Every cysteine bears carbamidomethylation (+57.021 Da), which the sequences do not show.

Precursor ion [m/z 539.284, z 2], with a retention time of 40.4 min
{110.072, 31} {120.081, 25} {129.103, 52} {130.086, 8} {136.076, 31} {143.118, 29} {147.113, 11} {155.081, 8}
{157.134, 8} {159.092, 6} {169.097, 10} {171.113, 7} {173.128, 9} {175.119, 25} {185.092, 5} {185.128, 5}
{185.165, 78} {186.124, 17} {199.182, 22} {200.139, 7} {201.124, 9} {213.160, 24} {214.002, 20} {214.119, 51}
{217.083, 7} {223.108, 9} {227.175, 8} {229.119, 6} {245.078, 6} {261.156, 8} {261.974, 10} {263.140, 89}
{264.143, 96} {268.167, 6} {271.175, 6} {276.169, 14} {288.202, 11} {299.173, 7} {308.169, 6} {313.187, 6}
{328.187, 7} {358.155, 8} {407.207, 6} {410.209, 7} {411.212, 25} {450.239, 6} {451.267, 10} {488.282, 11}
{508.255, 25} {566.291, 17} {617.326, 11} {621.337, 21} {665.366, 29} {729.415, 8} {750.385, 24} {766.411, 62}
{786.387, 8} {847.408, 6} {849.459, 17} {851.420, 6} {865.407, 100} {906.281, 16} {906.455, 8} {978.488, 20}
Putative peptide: VLDELTMTR (prob. 0.99)
Theoretical neutral mass: 1076.5536 Da
Explained intensity: 28%
Precursor neutral mass: 1076.553 Da
Residues the ladder does not order: none
Peak annotations:
175.12: y1
185.17: a2
213.16: b2
276.17: y2
328.19: b3
407.21: y3
508.26: y4
621.34: y5
750.39: y6
847.41: y7-H2O
865.41: y7
978.49: y8

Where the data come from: The sample was prepared from Danio rerio. Digested with trypsin. Measured on Q Exactive HF (HCD).